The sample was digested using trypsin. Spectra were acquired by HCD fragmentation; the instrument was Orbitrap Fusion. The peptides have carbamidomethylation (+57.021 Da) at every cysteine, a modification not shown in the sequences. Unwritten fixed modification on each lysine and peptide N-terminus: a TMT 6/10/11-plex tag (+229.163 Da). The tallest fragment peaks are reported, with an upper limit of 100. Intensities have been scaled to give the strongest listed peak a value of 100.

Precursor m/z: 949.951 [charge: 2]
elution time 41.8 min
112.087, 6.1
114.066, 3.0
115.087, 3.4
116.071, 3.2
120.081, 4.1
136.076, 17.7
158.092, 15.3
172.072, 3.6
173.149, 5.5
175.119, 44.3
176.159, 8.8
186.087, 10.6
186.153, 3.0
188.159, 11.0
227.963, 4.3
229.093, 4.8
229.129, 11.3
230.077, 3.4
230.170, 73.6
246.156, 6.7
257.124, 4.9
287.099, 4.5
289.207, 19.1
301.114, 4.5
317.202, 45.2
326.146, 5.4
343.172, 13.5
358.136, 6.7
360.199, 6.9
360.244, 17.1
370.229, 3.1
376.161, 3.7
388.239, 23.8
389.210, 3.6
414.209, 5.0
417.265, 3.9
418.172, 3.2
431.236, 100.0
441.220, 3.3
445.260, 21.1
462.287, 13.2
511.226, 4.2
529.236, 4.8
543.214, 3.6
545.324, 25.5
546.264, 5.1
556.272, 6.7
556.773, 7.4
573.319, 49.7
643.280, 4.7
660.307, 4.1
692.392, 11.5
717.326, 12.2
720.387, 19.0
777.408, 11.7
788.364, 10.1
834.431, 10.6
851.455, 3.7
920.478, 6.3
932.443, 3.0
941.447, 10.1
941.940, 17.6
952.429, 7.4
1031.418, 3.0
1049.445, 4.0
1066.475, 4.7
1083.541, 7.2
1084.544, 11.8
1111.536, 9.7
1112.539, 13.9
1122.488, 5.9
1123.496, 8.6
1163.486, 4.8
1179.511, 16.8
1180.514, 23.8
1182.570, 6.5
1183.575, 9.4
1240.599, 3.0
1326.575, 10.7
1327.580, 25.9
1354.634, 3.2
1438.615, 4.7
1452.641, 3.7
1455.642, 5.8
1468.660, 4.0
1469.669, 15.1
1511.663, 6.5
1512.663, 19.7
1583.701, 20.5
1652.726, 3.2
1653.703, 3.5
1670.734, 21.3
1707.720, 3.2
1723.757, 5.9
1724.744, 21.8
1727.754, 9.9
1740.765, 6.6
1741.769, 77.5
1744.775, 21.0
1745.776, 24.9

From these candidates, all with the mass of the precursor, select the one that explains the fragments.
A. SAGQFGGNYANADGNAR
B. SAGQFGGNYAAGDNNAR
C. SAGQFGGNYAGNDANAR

Choose C, SAGQFGGNYAGNDANAR. Matching the b and y ions to the spectrum gives 18 for A, 18 for B and 22 for C.

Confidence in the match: firm
Fragment ions: [(431.236, "y4"), (230.170, "whole tag"), (573.319, "b4"), (317.202, "b1"), (175.119, "y1"), (545.324, "a4"), (388.239, "b2"), (1180.514, "y12 isotope"), (445.260, "b3"), (289.207, "a1"), (720.387, "b5"), (136.076, "imm(Y)"), (360.244, "a2"), (1179.511, "y12"), (158.092, "y1-NH3"), (343.172, "y3-NH3"), (717.326, "y7"), (777.408, "b6"), (692.392, "a5"), (229.129, "y2-NH3"), (1326.575, "y13"), (834.431, "b7"), (186.087, "internal GQ"), (788.364, "y8"), (1111.536, "b9"), (1183.575, "b10 isotope"), (1083.541, "a9"), (360.199, "y3"), (246.156, "y2"), (358.136, "internal AGND"), (1182.570, "b10"), (1511.663, "y15"), (112.087, "imm(R-NH3)"), (1122.488, "y11"), (546.264, "y5"), (414.209, "y4-NH3"), (257.124, "internal AGQ"), (229.093, "internal GGN"), (529.236, "y5-NH3"), (643.280, "y6-NH3"), (301.114, "internal NDA"), (287.099, "internal GND"), (120.081, "imm(F)"), (660.307, "y6"), (1468.660, "b13"), (417.265, "a3"), (376.161, "internal FGGN"), (172.072, "internal GN"), (230.077, "internal ND"), (370.229, "b2-H2O")]